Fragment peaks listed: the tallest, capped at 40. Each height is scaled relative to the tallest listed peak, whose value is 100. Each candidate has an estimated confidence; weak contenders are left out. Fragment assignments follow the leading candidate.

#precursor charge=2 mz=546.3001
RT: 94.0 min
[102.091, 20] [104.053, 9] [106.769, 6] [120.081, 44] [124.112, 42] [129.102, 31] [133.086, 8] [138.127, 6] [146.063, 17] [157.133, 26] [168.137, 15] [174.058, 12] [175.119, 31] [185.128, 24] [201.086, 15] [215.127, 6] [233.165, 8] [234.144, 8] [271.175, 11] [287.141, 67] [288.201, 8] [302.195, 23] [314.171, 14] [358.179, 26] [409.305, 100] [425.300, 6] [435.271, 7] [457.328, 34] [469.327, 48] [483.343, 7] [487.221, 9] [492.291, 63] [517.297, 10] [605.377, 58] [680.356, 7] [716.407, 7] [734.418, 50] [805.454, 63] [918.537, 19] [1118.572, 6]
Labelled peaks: y1 +R 175.119; y2 +I 288.201; y3 +F 435.271; y4 +G 492.291; y5 +L 605.377; y6 +E 734.418; y7 +A 805.454; y8 +L 918.537; b1 +(+42.01)-M 174.058; b2 +L 287.141; b3 +A 358.179; b4 +E 487.221; y2-NH3 271.175; y6-H2O 716.407; a1 146.063; internal LA-CO 157.133; internal LA 185.128; internal AE 201.086; internal LAE 314.171; imm. M 104.053; imm. F 120.081
Candidate: (+42.01)-MLAELGFIR - 99%
Modified residues: acetylation on the N-terminus | Elemental formula: C50H82N12O13S | Matched intensity: 59% | Cleavages seen: 8 of 8 | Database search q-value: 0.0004 | Source protein: Probable ATP-dependent RNA helicase DDX27 (Ddx27, Q921N6) | Taxon: Mus musculus | Neutral mass: 1090.586 Da

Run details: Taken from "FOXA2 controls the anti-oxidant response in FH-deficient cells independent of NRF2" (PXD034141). The specimen is from Mus musculus. Digestion: trypsin. Fragmentation by HCD; spectra measured on Q Exactive HF.